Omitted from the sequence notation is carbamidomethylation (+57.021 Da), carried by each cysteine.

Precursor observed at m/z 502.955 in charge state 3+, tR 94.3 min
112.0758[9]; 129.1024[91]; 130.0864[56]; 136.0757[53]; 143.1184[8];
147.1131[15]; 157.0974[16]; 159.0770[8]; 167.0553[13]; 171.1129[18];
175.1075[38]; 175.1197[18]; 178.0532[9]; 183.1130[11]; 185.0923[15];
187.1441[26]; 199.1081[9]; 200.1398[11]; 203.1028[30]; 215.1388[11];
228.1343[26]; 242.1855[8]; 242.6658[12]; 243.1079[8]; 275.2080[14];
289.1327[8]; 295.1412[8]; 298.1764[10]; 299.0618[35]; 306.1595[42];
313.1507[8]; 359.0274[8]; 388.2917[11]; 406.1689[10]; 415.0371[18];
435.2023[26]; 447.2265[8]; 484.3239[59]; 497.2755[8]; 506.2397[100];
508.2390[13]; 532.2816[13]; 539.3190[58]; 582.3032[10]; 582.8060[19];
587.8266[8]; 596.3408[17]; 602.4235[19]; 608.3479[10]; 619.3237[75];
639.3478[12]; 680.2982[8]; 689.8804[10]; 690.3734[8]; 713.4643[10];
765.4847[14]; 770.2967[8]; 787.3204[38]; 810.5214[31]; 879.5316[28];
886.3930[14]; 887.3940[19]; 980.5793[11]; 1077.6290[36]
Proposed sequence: TTINPTNYTLLKK
Estimated confidence: very strong
Bonds covered: 10 of 12
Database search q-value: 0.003
Observed mass: 1505.843 Da
Order taken from the database: T9-L10
Fragment assignments: 147.1131 is y1, 275.2080 is y2, 388.2917 is y3, 602.4235 is y5, 765.4847 is y6, 879.5316 is y7, 980.5793 is y8, 1077.6290 is y9, 539.3190 is y9(2+), 596.3408 is y10(2+), 203.1028 is b2, 129.1024 is y1-18, 130.0864 is y1-17, 587.8266 is y10-17(2+), 185.0923 is b2-18, 298.1764 is b3-18, 175.1075 is a2, 497.2755 is precursor-17(3+), 295.1412 is NPT-18 internal, 313.1507 is NPT internal, 136.0757 is immonium Y
Probable second peptide in the scan: NKENADDVIAEMR [z=3] - 175.1197 is y1, 306.1595 is y2, 435.2023 is y3, 506.2397 is y4, 619.3237 is y5, 787.3204 is b7, 886.3930 is b8

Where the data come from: The analysed material came from Staphylococcus aureus. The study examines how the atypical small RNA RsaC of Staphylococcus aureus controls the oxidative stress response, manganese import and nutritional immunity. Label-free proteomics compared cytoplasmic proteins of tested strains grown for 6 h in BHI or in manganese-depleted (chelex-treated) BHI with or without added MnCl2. Sample conditions: material: cytoplasmic proteins; method: label-free nanoLC-MS/MS. Digested with trypsin.